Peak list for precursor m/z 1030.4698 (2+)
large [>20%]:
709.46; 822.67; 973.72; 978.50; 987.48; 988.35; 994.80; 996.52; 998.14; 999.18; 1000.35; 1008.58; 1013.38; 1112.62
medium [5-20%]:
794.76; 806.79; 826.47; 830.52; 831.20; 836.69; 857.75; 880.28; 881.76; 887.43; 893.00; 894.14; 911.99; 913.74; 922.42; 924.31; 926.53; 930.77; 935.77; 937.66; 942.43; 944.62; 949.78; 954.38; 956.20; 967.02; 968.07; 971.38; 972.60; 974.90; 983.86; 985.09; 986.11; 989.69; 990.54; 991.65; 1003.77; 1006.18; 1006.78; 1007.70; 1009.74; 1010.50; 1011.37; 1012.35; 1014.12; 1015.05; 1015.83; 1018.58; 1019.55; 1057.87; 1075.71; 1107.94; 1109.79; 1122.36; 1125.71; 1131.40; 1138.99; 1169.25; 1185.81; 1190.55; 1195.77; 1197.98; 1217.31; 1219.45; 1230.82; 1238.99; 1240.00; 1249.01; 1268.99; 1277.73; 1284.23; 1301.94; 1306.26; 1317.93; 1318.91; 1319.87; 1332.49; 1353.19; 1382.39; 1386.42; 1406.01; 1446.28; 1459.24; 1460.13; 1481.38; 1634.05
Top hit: YATFEEANQALLEM(ox)EER
Match confidence: 0.90
Modifications: oxidation on M14
Molecular formula: C88H134N22O33S
Monoisotopic mass: 2058.9204 Da
Error: +2.2 ppm
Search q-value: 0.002
Neutral mass: 2058.925 Da
Peak assignments:
709.46 y5
822.67 y6
913.74 y15++
926.53 b8
935.77 y7
989.69 y8-NH3
990.54 y8-NH3 iso1
1006.78 y8
1125.71 b10
1230.82 y10-H2O
1238.99 b11
1249.01 y10
1301.94 y11-H2O
1319.87 y11

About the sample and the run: The sample derives from Selaginella moellendorffii. The sample: run type: fraction series; material: green tissue; extract: native protein extract, size exclusion chromatography; fraction: SEC fraction 12. Protein cleavage by trypsin. MS used: Orbitrap Fusion Lumos. Low-resolution MS/MS; allow 0.5 m/z on fragment masses.